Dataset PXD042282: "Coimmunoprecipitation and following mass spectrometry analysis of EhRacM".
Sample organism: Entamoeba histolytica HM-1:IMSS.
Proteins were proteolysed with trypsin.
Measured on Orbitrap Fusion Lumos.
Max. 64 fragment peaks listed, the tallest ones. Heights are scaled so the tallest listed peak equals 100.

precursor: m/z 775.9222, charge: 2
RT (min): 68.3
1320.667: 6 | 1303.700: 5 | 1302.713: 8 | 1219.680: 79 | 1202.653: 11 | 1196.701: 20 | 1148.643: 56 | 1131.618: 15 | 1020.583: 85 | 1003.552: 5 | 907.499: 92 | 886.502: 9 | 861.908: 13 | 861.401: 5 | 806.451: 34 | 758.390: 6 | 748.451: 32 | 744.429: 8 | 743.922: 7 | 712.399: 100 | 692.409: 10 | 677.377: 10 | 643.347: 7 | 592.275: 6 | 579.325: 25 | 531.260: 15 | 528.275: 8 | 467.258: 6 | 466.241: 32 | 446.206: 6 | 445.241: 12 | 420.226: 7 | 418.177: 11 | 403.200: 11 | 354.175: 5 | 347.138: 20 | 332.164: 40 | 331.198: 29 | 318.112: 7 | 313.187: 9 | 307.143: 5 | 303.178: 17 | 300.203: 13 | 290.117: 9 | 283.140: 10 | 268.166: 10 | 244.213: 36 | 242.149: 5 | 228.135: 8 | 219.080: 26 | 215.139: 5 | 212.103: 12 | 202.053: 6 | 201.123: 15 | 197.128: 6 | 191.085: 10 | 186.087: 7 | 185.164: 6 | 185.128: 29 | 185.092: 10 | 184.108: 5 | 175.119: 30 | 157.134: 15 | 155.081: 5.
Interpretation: IAM[Oxidation]AQLTNLLYQR
Assignment confidence: 0.99
Modified residues: oxidation on M3
Elemental formula: C68H115N19O20S
Monoisotopic mass: 1549.8286 Da
Share of listed intensity explained: 64%
Bond coverage: 11 of 12
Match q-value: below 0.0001
Neutral mass: 1549.830 Da
Peaks accounted for:
1320.667: 6 (n/a) | 1303.700: 5 (n/a) | 1302.713: 8 (y11-CH4SO) | 1219.680: 79 (y10) | 1202.653: 11 (y10-NH3) | 1196.701: 20 (n/a) | 1148.643: 56 (y9) | 1131.618: 15 (y9-NH3) | 1020.583: 85 (y8) | 1003.552: 5 (y8-NH3) | 907.499: 92 (y7) | 886.502: 9 (n/a) | 861.908: 13 (n/a) | 861.401: 5 (n/a) | 806.451: 34 (y6) | 758.390: 6 (n/a) | 748.451: 32 (n/a) | 744.429: 8 (parent-CH4SO²⁺ M+1) | 743.922: 7 (parent-CH4SO²⁺) | 712.399: 100 (n/a) | 692.409: 10 (y5) | 677.377: 10 (n/a) | 643.347: 7 (n/a) | 592.275: 6 (n/a) | 579.325: 25 (y4) | 531.260: 15 (b5) | 528.275: 8 (n/a) | 467.258: 6 (b5-CH4SO) | 466.241: 32 (y3) | 446.206: 6 (n/a) | 445.241: 12 (n/a) | 420.226: 7 (n/a) | 418.177: 11 (int(AM[Oxidation]AQ)) | 403.200: 11 (b4) | 354.175: 5 (n/a) | 347.138: 20 (int(M[Oxidation]AQ)) | 332.164: 40 (b3) | 331.198: 29 (n/a) | 318.112: 7 (n/a) | 313.187: 9 (int(AQL)) | 307.143: 5 (n/a) | 303.178: 17 (y2) | 300.203: 13 (n/a) | 290.117: 9 (int(AM[Oxidation]A)) | 283.140: 10 (n/a) | 268.166: 10 (b3-CH4SO) | 244.213: 36 (n/a) | 242.149: 5 (int(QL)) | 228.135: 8 (int(NL)) | 219.080: 26 (int(AM[Oxidation])) | 215.139: 5 (int(LT)) | 212.103: 12 (n/a) | 202.053: 6 (n/a) | 201.123: 15 (n/a) | 197.128: 6 (int(LT-H2O)) | 191.085: 10 (int(AM[Oxidation]-CO)) | 186.087: 7 (n/a) | 185.164: 6 (n/a) | 185.128: 29 (b2) | 185.092: 10 (n/a) | 184.108: 5 (n/a) | 175.119: 30 (y1) | 157.134: 15 (a2) | 155.081: 5 (n/a).